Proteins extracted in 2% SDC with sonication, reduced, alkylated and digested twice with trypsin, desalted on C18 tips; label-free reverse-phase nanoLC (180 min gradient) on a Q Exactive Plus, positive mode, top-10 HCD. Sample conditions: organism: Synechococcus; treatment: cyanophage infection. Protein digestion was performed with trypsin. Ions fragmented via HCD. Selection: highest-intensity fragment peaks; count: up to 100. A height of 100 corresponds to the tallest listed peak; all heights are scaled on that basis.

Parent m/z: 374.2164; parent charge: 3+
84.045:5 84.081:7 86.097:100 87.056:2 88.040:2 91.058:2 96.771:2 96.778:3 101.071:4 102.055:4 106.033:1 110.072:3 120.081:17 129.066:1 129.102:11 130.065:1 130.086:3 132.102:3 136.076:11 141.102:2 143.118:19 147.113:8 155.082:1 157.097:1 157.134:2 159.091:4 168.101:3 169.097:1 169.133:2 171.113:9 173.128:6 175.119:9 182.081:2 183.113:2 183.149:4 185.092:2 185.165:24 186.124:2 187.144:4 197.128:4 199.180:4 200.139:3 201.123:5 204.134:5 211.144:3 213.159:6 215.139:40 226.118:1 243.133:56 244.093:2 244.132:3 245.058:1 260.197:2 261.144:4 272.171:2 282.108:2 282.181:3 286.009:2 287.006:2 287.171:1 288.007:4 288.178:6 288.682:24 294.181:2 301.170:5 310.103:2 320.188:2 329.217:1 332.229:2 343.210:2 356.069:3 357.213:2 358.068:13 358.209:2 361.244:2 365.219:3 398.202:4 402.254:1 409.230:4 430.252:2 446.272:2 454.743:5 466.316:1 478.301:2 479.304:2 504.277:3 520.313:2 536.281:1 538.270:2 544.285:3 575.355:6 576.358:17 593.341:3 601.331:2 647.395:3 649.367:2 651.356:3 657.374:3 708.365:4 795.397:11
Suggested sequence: LVLSDFNK(+57.02)K 0.75 / something unlisted 0.25
Annotated peaks: 84.081: immonium K-NH3, 86.097: immonium L/I, 87.056: immonium N, 88.040: immonium D, 120.081: immonium F, 129.102: y1-H2O, 130.086: y1-NH3, 147.113: y1, 185.165: a2, 213.159: b2, 332.229: y2, 398.202: y6++, 446.272: y3, 454.743: y7++, 504.277: y8++, 593.341: y4, 708.365: y5, 795.397: y6